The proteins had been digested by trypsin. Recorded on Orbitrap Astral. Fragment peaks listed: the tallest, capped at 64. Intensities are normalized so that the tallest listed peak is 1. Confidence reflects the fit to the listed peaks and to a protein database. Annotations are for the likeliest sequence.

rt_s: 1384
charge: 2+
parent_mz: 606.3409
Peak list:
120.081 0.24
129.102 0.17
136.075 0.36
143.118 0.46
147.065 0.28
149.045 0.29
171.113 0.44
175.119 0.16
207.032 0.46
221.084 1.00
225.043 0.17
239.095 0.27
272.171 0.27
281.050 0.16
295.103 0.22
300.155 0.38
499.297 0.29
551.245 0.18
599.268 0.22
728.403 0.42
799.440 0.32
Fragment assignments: 175.119: y1; 272.171: y2; 499.297: y4; 728.403: y6; 799.440: y7; 171.113: b2; 300.155: b3; 143.118: a2
Plausible peptides:
* GLELATQINPR (0.99)
PTMs: none; Molecular formula: C52H90N16O17; Share of listed intensity explained: 41%; Bond coverage: 7 of 10; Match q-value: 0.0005